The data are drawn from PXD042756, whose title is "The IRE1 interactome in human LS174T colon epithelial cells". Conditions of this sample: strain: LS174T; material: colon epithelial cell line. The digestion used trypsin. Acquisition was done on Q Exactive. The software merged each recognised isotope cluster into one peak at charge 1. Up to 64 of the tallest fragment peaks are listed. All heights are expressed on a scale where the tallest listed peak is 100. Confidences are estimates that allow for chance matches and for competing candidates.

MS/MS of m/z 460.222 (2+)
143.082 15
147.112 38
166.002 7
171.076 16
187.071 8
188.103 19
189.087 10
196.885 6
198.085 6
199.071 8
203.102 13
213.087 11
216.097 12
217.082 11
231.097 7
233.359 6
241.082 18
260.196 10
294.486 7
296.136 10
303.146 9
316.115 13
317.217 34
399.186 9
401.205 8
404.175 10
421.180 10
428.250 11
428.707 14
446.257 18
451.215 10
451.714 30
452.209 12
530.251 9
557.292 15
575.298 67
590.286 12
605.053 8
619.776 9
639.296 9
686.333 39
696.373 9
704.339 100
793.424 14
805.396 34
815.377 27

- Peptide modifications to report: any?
  None.

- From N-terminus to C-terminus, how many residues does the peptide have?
  The peptide has 8 residues.

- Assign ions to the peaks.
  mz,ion
704.339,y(6)
575.298,y(5)
686.333,y(6)-H2O
147.112,y(1)
805.396,y(7)
317.217,y(3)
451.714,prec-NH3++
188.103,a(2)
446.257,y(4)
557.292,y(5)-H2O
203.102,internal TE-CO
316.115,internal EEG
216.097,b(2)
213.087,internal TE-H2O
428.250,y(4)-H2O
260.196,y(2)
451.215,prec-H2O++
187.071,internal EG
199.071,b(2)-NH3
231.097,internal TE
198.085,b(2)-H2O

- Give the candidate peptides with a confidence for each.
  NTEEEGLK (99%)

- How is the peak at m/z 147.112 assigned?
  The signal at m/z 147.112 corresponds to y(1), namely the last residue (K), charge 1+.

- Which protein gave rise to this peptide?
  Bcl-2-associated transcription factor 1 (BCLAF1, Q9NYF8), residues 430 to 437.

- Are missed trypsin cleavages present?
  Count: 0.

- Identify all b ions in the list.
  b2.